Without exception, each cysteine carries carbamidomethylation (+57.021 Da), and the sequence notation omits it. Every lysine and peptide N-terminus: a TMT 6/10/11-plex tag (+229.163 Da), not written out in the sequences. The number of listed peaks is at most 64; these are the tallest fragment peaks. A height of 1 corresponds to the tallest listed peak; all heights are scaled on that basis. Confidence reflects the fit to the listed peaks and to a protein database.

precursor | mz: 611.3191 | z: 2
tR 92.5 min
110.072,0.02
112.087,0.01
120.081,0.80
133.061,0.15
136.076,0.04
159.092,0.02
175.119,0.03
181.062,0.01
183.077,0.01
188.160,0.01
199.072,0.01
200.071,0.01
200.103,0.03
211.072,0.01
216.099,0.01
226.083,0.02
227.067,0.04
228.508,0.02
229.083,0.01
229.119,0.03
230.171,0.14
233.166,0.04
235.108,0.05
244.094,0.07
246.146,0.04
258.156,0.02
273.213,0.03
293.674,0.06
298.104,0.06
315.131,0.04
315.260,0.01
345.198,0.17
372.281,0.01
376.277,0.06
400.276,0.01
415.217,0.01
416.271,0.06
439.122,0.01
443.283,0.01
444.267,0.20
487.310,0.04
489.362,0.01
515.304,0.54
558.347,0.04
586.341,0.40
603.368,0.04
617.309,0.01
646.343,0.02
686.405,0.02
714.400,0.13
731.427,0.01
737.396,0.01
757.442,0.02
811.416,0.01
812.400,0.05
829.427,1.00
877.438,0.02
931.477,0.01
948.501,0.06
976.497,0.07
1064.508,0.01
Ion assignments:
133.06,y1
246.15,y2
877.44,y8
345.20,b1
444.27,b2
515.30,b3
586.34,b4
714.40,b5
829.43,b6
976.50,b7
229.12,y2-17
811.42,b6-18
812.40,b6-17
416.27,a2
487.31,a3
558.35,a4
686.41,a5
948.50,a7
200.10,internal AQ
216.10,internal QD-28
244.09,internal QD
315.13,internal AQD
120.08,imm. F
230.17,whole tag
Best match: DVAAQDFIN (0.99)
Calculated mass: 1220.6240 Da
Error: -0.3 ppm
Matched intensity: 83%
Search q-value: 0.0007
Observed mass: 1220.624 Da
Termini: one end was not made by the enzyme

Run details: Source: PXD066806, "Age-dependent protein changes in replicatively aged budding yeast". Taxonomy: Saccharomyces cerevisiae. Conditions of this sample: strain: BY4743 (diploid); material: isolated nuclei. Digestion of the proteins employed trypsin. The instrument used was Q Exactive.